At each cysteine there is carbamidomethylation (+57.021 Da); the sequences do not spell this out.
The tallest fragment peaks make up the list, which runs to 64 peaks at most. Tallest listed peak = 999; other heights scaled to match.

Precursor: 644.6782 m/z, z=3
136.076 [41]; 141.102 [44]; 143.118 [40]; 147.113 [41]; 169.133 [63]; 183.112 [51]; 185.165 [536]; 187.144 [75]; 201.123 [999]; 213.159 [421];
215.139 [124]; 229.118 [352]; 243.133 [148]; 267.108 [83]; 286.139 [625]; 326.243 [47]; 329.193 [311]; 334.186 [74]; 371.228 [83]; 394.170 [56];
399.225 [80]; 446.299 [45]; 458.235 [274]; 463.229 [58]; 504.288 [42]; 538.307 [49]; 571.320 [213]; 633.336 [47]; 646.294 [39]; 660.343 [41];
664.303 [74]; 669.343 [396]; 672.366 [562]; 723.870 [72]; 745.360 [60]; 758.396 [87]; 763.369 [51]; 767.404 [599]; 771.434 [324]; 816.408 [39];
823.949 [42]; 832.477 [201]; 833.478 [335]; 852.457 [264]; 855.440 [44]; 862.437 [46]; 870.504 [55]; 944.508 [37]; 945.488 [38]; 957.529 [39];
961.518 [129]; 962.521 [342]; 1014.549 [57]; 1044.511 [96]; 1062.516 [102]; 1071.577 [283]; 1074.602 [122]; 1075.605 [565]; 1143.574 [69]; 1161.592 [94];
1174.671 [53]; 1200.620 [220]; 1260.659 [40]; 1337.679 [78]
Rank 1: DLGLPVHEGGSVVTIEGPR
How sure: firm
Mods: none
Molecular formula: C84H138N24O28
Calculated mass: 1931.0112 Da
Matched intensity: 65%
Cleavages seen: 14 of 18
Protein match: S-methyl-5'-thioadenosine phosphorylase (NEZAVI_LOCUS1058, A0A9P0H1H2)
Observed mass: 1931.013 Da
Labelled peaks:
136.076 [41] = ?; 141.102 [44] = ?; 143.118 [40] = ?; 147.113 [41] = ?; 169.133 [63] = ?; 183.112 [51] = ?; 185.165 [536] = ?; 187.144 [75] = int. TI-CO; 201.123 [999] = a2; 213.159 [421] = ?;
215.139 [124] = int. TI; 229.118 [352] = b2; 243.133 [148] = int. IE; 267.108 [83] = int. HE; 286.139 [625] = b3; 326.243 [47] = ?; 329.193 [311] = y3; 334.186 [74] = int. PVH; 371.228 [83] = a4; 394.170 [56] = ?;
399.225 [80] = b4; 446.299 [45] = ?; 458.235 [274] = y4; 463.229 [58] = int. PVHE; 504.288 [42] = ?; 538.307 [49] = ?; 571.320 [213] = y5; 633.336 [47] = ?; 646.294 [39] = ?; 660.343 [41] = y13-H2O^2+;
664.303 [74] = ?; 669.343 [396] = y13^2+; 672.366 [562] = y6; 723.870 [72] = ?; 745.360 [60] = ?; 758.396 [87] = y15-H2O^2+; 763.369 [51] = ?; 767.404 [599] = y15^2+; 771.434 [324] = y7; 816.408 [39] = ?;
823.949 [42] = y16^2+; 832.477 [201] = ?; 833.478 [335] = ?; 852.457 [264] = y17^2+; 855.440 [44] = ?; 862.437 [46] = ?; 870.504 [55] = y8; 944.508 [37] = ?; 945.488 [38] = ?; 957.529 [39] = y9;
961.518 [129] = ?; 962.521 [342] = ?; 1014.549 [57] = y10; 1044.511 [96] = b11-H2O; 1062.516 [102] = b11; 1071.577 [283] = y11; 1074.602 [122] = ?; 1075.605 [565] = ?; 1143.574 [69] = b12-H2O; 1161.592 [94] = b12;
1174.671 [53] = ?; 1200.620 [220] = y12; 1260.659 [40] = b13; 1337.679 [78] = y13

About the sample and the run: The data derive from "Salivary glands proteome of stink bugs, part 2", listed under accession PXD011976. Biological source: Nezara viridula. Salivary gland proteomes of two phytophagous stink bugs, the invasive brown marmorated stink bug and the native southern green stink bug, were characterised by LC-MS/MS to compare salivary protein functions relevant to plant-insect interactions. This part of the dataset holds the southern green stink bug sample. Recorded for this sample: material: salivary glands; sex and stage: mature female; extract: soluble protein extract, trypsin digest. Cleavage enzyme: trypsin. MS instrument: Q Exactive Plus.